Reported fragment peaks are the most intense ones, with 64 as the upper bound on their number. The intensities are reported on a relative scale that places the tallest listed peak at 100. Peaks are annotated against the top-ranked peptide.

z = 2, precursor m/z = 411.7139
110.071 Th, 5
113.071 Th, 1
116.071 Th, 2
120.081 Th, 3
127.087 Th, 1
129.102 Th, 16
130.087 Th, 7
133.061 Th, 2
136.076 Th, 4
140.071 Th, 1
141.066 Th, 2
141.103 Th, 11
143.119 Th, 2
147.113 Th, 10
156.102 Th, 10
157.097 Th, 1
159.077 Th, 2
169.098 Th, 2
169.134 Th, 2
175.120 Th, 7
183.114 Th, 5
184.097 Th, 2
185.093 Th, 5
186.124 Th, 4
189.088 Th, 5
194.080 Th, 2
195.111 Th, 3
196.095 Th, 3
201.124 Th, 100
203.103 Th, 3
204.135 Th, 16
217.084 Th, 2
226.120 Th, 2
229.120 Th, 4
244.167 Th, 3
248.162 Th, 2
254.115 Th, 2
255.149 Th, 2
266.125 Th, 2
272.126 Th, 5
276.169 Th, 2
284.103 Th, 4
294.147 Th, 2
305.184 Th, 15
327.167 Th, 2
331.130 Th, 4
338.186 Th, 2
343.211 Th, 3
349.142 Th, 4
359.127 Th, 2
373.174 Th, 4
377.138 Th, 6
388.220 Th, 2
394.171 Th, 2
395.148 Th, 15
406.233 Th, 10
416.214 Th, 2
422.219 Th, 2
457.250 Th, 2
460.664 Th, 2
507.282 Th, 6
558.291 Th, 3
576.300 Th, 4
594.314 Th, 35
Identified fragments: 147.113 y1 +K | 204.135 y2 +G | 305.184 y3 +T | 406.233 y4 +T | 507.282 y5 +T | 594.314 y6 +S | 229.120 b2 +DI | 129.102 y1-H2O | 130.087 y1-NH3 | 186.124 y2-H2O | 388.220 y4-H2O | 576.300 y6-H2O | 201.124 a2 | 141.066 TG-H2O internal | 159.077 TG internal | 185.093 TT-H2O internal | 189.088 ST internal | 203.103 TT internal
Match: DISTTTGK
P(correct): 0.99
Modified residues: none | Calculated monoisotopic mass: 821.4131 Da | Error: +0.2 ppm | Explained intensity: 62% | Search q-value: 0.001 | From protein: Phosphatidylserine synthase (Pss, Q9VPD3) | Residues: 305-312 | Species: Drosophila melanogaster | Residues whose order the peaks leave open: D1-I2

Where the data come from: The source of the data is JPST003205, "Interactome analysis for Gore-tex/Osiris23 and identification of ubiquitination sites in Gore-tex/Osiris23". The sample was prepared from Drosophila melanogaster. The study asks how the ER protein Gore-tex/Osiris23 (Gox) drives nanopore formation in Drosophila olfactory hair cuticle through ER-phagy and endocytosis. Affinity purification mass spectrometry of tagged Gox expressed in S2 cells was used to find interacting proteins, and a PTM analysis mapped Gox ubiquitination sites. Experimental condition: strain: Schneider 2 (S2) cells; material: cultured cells; medium: Sf-900II serum-free medium. The proteins had been digested by trypsin.